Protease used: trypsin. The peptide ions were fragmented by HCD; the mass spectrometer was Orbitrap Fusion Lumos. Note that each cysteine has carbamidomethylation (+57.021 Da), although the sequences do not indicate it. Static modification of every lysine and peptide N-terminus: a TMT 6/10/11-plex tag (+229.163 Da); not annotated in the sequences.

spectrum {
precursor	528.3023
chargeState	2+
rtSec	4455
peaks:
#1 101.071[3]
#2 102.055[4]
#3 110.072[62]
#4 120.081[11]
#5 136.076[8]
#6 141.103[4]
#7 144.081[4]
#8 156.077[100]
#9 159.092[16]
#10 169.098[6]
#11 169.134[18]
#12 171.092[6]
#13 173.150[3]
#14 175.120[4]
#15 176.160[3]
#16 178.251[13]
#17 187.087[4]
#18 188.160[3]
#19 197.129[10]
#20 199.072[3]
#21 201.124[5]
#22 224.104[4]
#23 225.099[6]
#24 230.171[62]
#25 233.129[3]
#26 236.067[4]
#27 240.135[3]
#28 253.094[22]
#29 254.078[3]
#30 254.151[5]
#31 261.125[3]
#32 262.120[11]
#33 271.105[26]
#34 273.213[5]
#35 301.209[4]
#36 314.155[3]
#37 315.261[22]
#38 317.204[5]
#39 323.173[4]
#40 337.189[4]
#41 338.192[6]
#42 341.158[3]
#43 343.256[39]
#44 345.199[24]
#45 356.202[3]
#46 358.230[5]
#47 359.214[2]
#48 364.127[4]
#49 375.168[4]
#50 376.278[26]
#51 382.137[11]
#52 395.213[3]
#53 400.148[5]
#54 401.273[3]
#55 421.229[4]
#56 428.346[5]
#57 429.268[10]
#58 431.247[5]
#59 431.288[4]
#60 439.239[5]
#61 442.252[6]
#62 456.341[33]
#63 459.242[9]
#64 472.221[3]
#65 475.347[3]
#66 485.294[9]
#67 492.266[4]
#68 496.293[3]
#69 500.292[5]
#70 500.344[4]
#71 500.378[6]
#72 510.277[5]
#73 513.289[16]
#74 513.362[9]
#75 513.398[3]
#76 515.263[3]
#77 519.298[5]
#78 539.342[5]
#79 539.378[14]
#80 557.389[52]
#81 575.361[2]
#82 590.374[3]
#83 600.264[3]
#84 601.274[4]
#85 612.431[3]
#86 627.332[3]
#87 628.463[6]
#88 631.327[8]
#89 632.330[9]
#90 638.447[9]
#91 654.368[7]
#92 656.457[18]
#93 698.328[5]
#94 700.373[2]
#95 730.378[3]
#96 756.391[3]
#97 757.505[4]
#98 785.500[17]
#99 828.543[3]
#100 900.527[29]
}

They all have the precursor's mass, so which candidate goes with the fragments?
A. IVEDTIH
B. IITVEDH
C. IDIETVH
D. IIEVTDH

Option B, IITVEDH. Matched b and y ions per candidate: 3 for A, 10 for B, 3 for C and 7 for D.

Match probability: 0.98
Annotated peaks: y1 at 156.077, y2 at 271.105, y3 at 400.148, y5 at 600.264, b1 at 343.256, b2 at 456.341, b3 at 557.389, b4 at 656.457, b5 at 785.500, b6 at 900.527, y2-H2O at 253.094, y3-H2O at 382.137, b3-H2O at 539.378, b4-H2O at 638.447, a1 at 315.261, a2 at 428.346, a4 at 628.463, a5 at 757.505, precursor-H2O^2 at 519.298, internal TV at 201.124, immonium E at 102.055, immonium H at 110.072, whole tag at 230.171